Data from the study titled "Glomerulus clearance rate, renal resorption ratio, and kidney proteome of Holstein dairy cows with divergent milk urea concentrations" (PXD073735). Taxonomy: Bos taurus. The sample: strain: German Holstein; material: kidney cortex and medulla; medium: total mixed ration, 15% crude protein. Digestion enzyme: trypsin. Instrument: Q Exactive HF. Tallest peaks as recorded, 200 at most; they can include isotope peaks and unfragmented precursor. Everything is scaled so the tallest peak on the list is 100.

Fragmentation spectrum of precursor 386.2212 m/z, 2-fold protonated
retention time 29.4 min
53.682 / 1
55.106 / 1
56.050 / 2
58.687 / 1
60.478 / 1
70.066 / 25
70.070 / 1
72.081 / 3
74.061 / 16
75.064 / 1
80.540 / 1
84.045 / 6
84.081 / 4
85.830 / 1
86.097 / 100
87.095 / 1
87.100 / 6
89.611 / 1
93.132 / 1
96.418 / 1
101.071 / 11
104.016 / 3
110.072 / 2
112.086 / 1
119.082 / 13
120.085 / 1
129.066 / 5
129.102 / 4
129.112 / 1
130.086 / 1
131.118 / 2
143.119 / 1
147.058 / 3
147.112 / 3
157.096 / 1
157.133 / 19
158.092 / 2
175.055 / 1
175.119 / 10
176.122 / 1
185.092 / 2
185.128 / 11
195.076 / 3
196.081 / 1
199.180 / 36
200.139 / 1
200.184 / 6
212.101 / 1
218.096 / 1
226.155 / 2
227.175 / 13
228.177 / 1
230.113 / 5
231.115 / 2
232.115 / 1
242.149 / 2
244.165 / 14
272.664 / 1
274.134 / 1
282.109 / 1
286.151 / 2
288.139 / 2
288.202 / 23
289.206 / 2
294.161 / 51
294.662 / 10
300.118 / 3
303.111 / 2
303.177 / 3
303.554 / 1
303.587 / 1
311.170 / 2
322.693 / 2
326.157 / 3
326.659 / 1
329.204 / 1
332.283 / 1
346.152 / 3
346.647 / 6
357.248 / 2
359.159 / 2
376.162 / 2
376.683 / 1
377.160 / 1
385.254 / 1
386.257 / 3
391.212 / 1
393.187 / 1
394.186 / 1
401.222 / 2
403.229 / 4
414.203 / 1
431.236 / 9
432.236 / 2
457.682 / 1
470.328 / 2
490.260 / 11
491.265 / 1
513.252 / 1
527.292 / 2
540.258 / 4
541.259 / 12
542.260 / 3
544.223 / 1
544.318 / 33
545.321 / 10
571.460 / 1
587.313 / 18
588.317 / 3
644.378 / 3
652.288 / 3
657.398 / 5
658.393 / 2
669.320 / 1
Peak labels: y1 at 175.12 | y2 at 288.20 | y3 at 403.23 | y4 at 490.26 | y5 at 587.31 | y5^2+ at 294.16 | b2 at 185.13 | y1-NH3 at 158.09 | a2 at 157.13 | internal PS-CO at 157.10 | internal PS at 185.09 | internal PSD-H2O at 282.11 | internal PSD at 300.12 | imm(P) at 70.07 | imm(L/I) at 86.10 | imm(R-NH3) at 112.09 | imm(R) at 129.11 | imm(L/I) M+1 at 87.10 | y1 M+1 at 176.12 | y2 M+1 at 289.21 | y5^2+ M+1 at 294.66 | y4 M+1 at 491.27 | y5 M+1 at 588.32
Hits:
1. LAPSDLR | 0.95
PTMs: none
Chemical formula: C33H58N10O11
Mass error: -1.0 ppm
Intensity explained: 48%
Taxon: Bos taurus
Precursor neutral mass: 770.428 Da
Order taken from the database: L1-A2